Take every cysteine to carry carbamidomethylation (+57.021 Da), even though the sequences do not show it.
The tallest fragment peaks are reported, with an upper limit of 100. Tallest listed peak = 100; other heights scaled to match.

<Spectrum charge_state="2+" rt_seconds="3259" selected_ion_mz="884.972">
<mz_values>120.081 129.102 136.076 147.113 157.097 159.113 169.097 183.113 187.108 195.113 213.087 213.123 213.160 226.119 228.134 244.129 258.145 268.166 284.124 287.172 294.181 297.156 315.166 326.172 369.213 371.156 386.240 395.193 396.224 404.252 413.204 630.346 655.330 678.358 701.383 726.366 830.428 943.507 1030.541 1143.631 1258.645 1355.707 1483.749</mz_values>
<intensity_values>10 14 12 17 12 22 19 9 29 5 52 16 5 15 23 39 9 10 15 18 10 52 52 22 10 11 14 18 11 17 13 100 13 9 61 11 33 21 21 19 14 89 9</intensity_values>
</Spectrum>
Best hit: VSVGAPDLSLEAPEGSIK
Confidence: 0.99
PTMs: none; Chemical formula: C77H129N19O28; Monoisotopic mass: 1767.9254 Da; Share of listed intensity explained: 81%; Backbone bonds with an ion: 11 of 17; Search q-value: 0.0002; Source protein: AHNAK nucleoprotein (AHNAK, A0A3Q2HJF2); Organism: Equus caballus; Precursor neutral mass: 1767.929 Da; Order not fixed by the main ion series: V1-S2, V3-A5, P13-E14, G15-I17
Ions assigned:
129.102 y1-H2O
147.113 y1
157.097 internal-VG
159.113 a2
169.097 b2-H2O
187.108 b2
213.087 internal-PD
226.119 internal-GAP
228.134 internal-VGA
244.129 internal-SVG
258.145 internal-GSI
268.166 b3-H2O
284.124 internal-APD
315.166 internal-SVGA
326.172 internal-PDL
371.156 internal-PEGS
386.240 y4-H2O
396.224 b5-H2O
404.252 y4
413.204 internal-PDLS
630.346 y6
655.330 internal-PDLSLE
678.358 y13 2+
701.383 y7
830.428 y8
943.507 y9
1030.541 y10
1143.631 y11
1258.645 y12
1355.707 y13

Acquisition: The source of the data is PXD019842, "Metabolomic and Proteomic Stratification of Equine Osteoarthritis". The sample comes from Equus caballus. Synovial fluid from horses with varying osteoarthritis severity was analysed by label-free proteomics, both native and after ProteoMiner depletion. The study aims to find protein markers that stratify osteoarthritis severity. Experimental condition: material: synovial fluid; extract: ProteoMiner depleted. Digestion: trypsin. Instrument: Q Exactive.